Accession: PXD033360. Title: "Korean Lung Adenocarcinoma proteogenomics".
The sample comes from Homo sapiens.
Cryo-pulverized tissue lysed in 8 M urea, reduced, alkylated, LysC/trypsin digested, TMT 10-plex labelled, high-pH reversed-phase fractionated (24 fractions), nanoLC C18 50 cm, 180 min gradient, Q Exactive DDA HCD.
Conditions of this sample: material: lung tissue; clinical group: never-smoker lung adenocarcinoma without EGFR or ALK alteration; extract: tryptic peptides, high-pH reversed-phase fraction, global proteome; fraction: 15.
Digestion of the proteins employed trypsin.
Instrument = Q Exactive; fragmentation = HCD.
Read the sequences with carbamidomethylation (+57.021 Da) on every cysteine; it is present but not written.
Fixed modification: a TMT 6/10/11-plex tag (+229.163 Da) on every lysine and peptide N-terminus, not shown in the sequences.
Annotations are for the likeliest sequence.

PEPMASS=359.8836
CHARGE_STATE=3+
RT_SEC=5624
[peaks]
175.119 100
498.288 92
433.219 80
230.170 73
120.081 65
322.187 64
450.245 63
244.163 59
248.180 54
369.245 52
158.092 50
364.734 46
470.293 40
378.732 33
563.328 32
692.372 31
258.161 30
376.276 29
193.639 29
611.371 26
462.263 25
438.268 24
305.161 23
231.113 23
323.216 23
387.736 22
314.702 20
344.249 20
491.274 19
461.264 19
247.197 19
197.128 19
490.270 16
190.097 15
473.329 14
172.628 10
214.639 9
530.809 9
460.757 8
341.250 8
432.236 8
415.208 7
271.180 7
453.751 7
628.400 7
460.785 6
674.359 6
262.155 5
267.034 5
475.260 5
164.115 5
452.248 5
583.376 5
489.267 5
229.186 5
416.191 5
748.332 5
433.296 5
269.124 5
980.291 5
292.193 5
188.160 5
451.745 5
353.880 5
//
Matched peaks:
| m/z | ion |
|---|---|
| 175.119 | y(1) |
| 322.187 | y(2) |
| 450.245 | y(4) |
| 563.328 | y(5) |
| 692.372 | y(6) |
| 193.639 | b(1)(2+) |
| 258.161 | b(2)(2+) |
| 628.400 | b(3) |
| 314.702 | b(3)(2+) |
| 378.732 | b(5)(2+) |
| 158.092 | y(1)-17 |
| 305.161 | y(2)-17 |
| 432.236 | y(4)-18 |
| 433.219 | y(4)-17 |
| 674.359 | y(6)-18 |
| 498.288 | b(2)-17 |
| 611.371 | b(3)-17 |
| 353.880 | precursor-18(3+) |
| 120.081 | immonium F |
| 230.170 | intact tag |
Suggested sequence: REIGAFR (confidence 0.60); or ERIGAFR (confidence 0.15)
The peaks leave doubt about the order of one residue pair.
Neutral mass: 1076.629 Da